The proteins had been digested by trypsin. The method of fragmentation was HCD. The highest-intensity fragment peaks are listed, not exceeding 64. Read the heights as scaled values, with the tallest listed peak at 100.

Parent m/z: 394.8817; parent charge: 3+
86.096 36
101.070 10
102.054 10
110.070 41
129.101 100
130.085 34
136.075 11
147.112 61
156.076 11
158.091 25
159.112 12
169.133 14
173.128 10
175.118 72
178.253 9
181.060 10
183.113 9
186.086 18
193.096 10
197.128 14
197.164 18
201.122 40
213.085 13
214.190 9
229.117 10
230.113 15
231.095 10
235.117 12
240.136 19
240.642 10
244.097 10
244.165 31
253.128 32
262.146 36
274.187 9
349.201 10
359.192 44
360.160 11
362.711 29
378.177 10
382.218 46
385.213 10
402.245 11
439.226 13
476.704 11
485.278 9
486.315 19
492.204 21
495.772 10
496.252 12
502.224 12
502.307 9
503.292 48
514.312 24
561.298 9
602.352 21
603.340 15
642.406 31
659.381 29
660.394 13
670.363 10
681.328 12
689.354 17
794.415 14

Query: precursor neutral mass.
1181.623 Da, obtained as 3 × (m/z − 1.00728).

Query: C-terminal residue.
Lysine (K).

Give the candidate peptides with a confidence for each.
  KIM(ox)LANHPDK (almost certain)

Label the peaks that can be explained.
86.096 [imm. L/I]; 110.070 [imm. H]; 129.101 [y1-H2O]; 130.085 [y1-NH3]; 147.112 [y1]; 214.190 [a2]; 359.192 [y3]; 485.278 [b4-NH3]; 496.252 [y4]; 502.307 [b4]; 670.363 [b6-NH3]; 681.328 [y6]; 794.415 [y7]

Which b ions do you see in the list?
b4.